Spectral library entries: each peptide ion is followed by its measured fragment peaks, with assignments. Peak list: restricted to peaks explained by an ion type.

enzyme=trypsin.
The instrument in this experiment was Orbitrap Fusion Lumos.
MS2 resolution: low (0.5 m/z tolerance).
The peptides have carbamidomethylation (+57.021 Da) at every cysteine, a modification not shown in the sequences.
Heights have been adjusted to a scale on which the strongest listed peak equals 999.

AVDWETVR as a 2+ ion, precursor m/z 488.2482
171.17 66 b2+
175.12 28 y1+
274.20 59 y2+
286.22 45 b3+
345.78 48 y5++
358.27 21 y3-NH3+
375.30 72 y3+
479.33 31 parent-H2O++
504.31 165 y4+
672.44 21 y5-H2O+
690.38 384 y5+
787.47 43 y6-H2O+
805.44 999 y6+
904.57 25 y7+
Conf.: high, 99%